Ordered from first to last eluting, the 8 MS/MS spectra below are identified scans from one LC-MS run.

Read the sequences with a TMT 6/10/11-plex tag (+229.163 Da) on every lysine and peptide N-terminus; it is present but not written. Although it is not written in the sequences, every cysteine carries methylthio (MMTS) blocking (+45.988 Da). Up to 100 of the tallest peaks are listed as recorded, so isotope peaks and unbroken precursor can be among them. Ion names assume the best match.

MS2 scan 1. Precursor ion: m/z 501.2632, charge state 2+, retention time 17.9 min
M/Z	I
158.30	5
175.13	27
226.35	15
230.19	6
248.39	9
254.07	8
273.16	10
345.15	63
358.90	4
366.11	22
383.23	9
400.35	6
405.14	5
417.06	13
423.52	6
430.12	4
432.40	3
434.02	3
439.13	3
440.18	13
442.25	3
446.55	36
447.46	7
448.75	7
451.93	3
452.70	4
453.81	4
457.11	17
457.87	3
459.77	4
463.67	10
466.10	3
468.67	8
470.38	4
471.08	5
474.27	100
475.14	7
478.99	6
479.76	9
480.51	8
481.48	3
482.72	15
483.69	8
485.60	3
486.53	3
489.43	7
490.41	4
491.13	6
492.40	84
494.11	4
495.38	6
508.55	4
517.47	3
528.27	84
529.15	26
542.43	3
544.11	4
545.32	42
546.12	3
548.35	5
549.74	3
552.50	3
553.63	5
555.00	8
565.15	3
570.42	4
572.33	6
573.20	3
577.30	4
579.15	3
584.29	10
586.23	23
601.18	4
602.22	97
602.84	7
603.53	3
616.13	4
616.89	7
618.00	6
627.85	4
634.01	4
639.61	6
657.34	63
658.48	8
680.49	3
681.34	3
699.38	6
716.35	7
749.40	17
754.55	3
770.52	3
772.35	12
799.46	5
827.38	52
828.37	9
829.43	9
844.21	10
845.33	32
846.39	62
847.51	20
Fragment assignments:
y(1) +R 175.13
y(4) +GPQ 457.11
y(5) +A 528.27
y(6) +E 657.34
b(1) +D 345.15
b(2) +E 474.27
b(3) +A 545.32
b(4) +G 602.22
b(5) +P 699.38
b(6) +Q 827.38
y(3)-NH3 383.23
y(4)-NH3 440.18
b(4)-H2O 584.29
b(5)-H2O 681.34
parent-H2O^2 492.40
b(2)+i 475.14
y(5)+i 529.15
y(6)+i 658.48
b(6)+i 828.37
Assignment: DEAGPQR
Confidence: 0.98
Precursor error: -2.2 ppm
Share of listed intensity explained: 54%
Backbone bonds with an ion: 6 of 6
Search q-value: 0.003

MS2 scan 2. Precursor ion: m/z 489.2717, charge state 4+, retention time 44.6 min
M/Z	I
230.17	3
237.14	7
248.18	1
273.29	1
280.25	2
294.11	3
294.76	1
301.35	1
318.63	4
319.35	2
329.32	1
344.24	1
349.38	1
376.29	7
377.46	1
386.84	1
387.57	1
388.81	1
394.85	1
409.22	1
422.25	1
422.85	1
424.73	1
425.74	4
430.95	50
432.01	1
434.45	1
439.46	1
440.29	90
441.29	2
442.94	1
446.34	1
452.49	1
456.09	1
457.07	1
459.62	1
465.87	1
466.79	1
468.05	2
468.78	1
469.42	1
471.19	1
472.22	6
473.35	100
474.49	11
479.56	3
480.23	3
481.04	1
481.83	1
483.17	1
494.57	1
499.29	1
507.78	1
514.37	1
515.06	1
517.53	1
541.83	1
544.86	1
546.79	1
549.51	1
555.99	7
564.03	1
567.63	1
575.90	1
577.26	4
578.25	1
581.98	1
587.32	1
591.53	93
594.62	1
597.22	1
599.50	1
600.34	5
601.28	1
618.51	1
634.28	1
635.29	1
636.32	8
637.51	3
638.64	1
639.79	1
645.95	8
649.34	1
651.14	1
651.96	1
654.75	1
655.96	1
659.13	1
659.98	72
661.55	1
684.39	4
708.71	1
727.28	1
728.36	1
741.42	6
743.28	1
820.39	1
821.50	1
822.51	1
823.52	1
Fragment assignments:
y(1) +K 376.29
y(2) +P 473.35
y(2)^2 237.14
y(3) +Y 636.32
y(3)^2 318.63
b(1)^2 +K 294.11
b(5)^2 555.99
b(6)^2 +A 591.53
b(7)^2 +H 659.98
b(7)^3 440.29
b(8)^2 +Y 741.42
y(1)+i 377.46
y(2)+i 474.49
y(3)+i 637.51
Assignment: KPYCNAHYPK
Confidence: 0.99
Precursor error: +0.2 ppm
Share of listed intensity explained: 73%
Backbone bonds with an ion: 6 of 9
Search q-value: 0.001

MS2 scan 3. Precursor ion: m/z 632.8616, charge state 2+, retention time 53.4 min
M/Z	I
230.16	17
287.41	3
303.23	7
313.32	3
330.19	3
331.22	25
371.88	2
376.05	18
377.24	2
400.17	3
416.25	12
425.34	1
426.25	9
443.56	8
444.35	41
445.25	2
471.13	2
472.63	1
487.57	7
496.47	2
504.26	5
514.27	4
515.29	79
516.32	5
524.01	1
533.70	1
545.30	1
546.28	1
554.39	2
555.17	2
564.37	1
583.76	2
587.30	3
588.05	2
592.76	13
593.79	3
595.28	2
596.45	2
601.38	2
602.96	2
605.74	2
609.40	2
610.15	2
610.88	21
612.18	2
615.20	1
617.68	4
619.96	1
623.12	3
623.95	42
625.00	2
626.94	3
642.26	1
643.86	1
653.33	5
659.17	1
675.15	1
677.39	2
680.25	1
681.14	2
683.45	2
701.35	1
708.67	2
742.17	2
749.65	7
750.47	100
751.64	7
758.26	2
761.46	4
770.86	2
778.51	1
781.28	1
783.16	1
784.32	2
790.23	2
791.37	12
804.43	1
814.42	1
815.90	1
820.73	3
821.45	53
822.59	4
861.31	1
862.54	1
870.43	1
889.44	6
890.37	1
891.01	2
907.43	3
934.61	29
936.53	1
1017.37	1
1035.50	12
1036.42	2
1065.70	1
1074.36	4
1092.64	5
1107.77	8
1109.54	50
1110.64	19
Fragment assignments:
y(2) +QK 504.26
y(3) +C 653.33
y(4) +P 750.47
y(5) +A 821.45
y(6) +I 934.61
b(1) +T 331.22
b(2) +I 444.35
b(3) +A 515.29
b(5) +PC 761.46
b(6) +Q 889.44
b(2)-H2O 426.25
a(1) 303.23
a(2) 416.25
y(1) or y(4)^2 376.05
parent-H2O^2 623.95
b(2)+i 445.25
b(3)+i 516.32
y(4)+i 751.64
y(5)+i 822.59
b(6)+i 890.37
Assignment: TIAPCQK
Confidence: 0.99
Precursor error: +0.1 ppm
Share of listed intensity explained: 60%
Backbone bonds with an ion: 6 of 6
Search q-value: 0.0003

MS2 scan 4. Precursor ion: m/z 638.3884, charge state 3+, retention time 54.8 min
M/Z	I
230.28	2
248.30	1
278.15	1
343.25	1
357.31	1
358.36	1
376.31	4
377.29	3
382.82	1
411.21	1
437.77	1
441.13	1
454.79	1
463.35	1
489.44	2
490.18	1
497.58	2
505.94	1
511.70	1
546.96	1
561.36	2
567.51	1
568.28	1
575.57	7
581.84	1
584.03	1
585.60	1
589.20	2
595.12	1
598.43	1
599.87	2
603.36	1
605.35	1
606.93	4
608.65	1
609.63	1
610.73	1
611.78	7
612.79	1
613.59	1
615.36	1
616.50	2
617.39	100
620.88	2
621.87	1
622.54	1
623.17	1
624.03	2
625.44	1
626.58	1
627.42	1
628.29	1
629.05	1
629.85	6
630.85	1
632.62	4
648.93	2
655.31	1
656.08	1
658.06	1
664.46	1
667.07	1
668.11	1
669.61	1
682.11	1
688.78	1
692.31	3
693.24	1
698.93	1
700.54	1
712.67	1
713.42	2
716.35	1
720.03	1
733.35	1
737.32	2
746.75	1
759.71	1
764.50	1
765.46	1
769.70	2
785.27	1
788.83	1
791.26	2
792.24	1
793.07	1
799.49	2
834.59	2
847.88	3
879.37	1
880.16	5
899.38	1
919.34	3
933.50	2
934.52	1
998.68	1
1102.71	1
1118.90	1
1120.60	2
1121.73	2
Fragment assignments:
y(1) +K 376.31
y(2) +L 489.44
y(3) +Q 617.39
b(6)^2 575.57
b(9)^2 +M[Oxidation]QL 769.70
parent-H2O^3 632.62
Assignment: KFSSIQM[Oxidation]QLK
Confidence: 0.95
Precursor error: +0.5 ppm
Share of listed intensity explained: 48%
Backbone bonds with an ion: 4 of 9
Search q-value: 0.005

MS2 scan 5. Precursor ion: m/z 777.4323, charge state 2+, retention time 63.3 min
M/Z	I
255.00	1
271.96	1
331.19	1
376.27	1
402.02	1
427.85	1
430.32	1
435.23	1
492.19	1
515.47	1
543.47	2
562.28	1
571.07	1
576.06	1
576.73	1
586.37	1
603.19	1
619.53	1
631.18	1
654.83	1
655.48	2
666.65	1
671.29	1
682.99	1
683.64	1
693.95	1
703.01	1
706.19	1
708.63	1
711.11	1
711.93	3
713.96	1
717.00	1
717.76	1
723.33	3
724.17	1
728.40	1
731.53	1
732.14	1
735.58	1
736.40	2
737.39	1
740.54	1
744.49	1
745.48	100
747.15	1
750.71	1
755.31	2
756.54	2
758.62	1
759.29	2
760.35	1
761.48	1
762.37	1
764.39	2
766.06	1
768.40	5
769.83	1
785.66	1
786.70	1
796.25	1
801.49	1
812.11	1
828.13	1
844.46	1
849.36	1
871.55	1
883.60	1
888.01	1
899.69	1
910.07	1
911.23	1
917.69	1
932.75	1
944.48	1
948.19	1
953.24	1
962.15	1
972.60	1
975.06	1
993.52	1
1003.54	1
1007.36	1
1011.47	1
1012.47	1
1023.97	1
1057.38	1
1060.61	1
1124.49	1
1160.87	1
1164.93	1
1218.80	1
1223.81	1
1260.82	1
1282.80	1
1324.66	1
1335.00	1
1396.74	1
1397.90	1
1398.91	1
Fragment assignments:
parent-H2O^2 768.40
Assignment: TVIQSLTM[Oxidation]YPR
Confidence: 0.90
Precursor error: +0.9 ppm
Share of listed intensity explained: 3%
Backbone bonds with an ion: 0 of 10
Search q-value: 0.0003

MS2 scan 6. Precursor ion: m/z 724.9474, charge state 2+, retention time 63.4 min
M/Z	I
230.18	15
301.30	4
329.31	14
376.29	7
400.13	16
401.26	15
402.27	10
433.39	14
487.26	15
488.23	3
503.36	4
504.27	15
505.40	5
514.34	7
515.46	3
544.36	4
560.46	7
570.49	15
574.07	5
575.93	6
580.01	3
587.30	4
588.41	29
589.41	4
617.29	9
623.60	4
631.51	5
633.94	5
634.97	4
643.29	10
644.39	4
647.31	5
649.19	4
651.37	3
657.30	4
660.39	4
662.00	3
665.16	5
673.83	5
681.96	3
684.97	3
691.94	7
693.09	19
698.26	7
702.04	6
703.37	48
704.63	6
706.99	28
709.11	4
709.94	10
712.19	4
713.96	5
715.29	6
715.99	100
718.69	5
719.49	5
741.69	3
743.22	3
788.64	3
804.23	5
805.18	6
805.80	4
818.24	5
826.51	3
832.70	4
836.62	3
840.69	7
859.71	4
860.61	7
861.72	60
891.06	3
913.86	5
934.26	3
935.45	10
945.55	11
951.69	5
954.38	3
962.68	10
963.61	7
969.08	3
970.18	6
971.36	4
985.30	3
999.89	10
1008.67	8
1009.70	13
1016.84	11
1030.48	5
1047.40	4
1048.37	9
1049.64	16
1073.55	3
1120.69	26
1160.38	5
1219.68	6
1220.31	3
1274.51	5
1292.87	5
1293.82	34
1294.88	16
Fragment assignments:
y(1) +K 376.29
y(2) +G 433.39
y(3) +A 504.27
y(4) +L 617.29
y(6) +PF 861.72
y(7) +T 962.68
y(8) +S 1049.64
y(9) +A 1120.69
b(1) +V 329.31
b(2) +A 400.13
b(3) +S 487.26
b(4) +T 588.41
b(7) +PFL 945.55
b(8) +A 1016.84
b(9) +G 1073.55
b(4)-H2O 570.49
a(1) 301.30
a(4) 560.46
parent-H2O^2 715.99
b(3)+i 488.23
y(3)+i 505.40
b(4)+i 589.41
y(7)+i 963.61
Assignment: VASTPFLAGK
Confidence: 0.99
Precursor error: -0.1 ppm
Share of listed intensity explained: 43%
Backbone bonds with an ion: 8 of 9
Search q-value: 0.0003

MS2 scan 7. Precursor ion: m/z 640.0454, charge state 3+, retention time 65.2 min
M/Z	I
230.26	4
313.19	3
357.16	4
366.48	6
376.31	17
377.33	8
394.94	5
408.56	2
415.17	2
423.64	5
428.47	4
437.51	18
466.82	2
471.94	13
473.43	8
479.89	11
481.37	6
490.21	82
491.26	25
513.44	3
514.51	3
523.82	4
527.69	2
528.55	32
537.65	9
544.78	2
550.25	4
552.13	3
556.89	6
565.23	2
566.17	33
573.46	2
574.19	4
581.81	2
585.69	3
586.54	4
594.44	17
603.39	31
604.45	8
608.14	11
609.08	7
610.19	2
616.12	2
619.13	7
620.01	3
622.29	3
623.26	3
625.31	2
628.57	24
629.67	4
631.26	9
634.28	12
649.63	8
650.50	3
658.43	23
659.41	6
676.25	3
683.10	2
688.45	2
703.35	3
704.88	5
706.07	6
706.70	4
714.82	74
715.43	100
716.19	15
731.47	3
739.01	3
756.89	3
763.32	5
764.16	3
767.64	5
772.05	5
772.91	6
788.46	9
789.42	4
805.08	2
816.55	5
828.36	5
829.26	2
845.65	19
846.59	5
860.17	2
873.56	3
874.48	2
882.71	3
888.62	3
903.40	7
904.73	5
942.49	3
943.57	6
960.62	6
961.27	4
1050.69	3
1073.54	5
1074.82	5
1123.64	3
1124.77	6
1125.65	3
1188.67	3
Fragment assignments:
y(1) +K 376.31
y(2) +N 490.21
y(3) +I 603.39
y(4) +Q 731.47
y(5) +G 788.46
y(7)^2 +LG 479.89
y(10)^2 +LGS 608.14
b(4) 703.35
b(5) +L 816.55
b(6) +G 873.56
b(6)^2 437.51
b(7) +S 960.62
b(8) +L 1073.54
b(8)^2 537.65
b(9)^2 +G 566.17
b(10)^2 +G 594.44
b(11)^2 +Q 658.43
b(12)^2 +I 714.82
b(7)-H2O^2 471.94
b(8)-H2O^2 or a(3) 528.55
y(6) or a(6) 845.65
parent-H2O^3 634.28
y(2)+i 491.26
y(3)+i 604.45
y(5)+i 789.42
Assignment: VVQM[Oxidation]LGSLGGQINK
Confidence: 0.99
Precursor error: +1.1 ppm
Share of listed intensity explained: 53%
Backbone bonds with an ion: 10 of 13
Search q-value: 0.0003

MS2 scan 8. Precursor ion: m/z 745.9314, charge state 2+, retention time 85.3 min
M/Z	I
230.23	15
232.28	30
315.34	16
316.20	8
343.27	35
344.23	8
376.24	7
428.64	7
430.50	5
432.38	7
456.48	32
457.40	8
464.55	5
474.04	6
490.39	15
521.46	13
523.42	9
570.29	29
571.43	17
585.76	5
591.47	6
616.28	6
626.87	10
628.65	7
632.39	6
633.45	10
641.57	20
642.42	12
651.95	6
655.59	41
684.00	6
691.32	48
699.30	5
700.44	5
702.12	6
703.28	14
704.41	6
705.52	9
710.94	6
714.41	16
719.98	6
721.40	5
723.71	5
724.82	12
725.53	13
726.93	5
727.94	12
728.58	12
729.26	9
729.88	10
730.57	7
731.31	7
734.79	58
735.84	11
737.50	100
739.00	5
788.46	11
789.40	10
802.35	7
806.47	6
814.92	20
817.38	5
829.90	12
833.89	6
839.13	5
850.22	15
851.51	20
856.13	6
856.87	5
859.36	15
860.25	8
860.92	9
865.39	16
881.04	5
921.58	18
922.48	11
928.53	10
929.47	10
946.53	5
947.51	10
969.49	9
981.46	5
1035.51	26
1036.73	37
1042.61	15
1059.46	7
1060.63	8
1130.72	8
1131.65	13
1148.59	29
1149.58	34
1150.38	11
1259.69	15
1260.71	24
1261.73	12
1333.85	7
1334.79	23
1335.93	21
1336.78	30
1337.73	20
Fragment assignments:
y(2) +GR 232.28
y(4) +AE 432.38
y(6) +SL 632.39
y(7) +A 703.28
y(9) +AF 921.58
y(10) +N 1035.51
y(11) +I 1148.59
b(1) +L 343.27
b(2) +I 456.48
b(3) +N 570.29
b(4) +A 641.57
b(5) +F 788.46
b(7) +AS 946.53
b(9) +LA 1130.72
b(10) +E 1259.69
y(11)-NH3 1131.65
b(7)-H2O 928.53
b(8)-NH3 1042.61
a(1) 315.34
b(2)+i 457.40
y(7)+i 704.41
y(9)+i 922.48
Assignment: LINAFASLAEGR
Confidence: 0.99
Precursor error: +1.8 ppm
Share of listed intensity explained: 26%
Backbone bonds with an ion: 10 of 11
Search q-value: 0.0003

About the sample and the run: The specimen is from Homo sapiens. The study builds a cell-free 3D model of myxoid liposarcoma by decellularising patient-derived xenograft tumours grown in nude mice. Mass spectrometry characterised the protein composition of the scaffolds (four replicates), which were then repopulated with sarcoma cells with or without FUS::DDIT3 expression and studied by RNA sequencing. Decellularised scaffolds were homogenised, lysed in SDS/TEAB, reduced, alkylated (MMTS) and trypsin-digested by FASP, then TMT-labelled and analysed by LC-MS/MS on an Orbitrap Fusion. Proteins were proteolysed with trypsin. Mass spectrometer Orbitrap Fusion, fragmentation CID. Expect fragment mass errors of up to 0.5 m/z.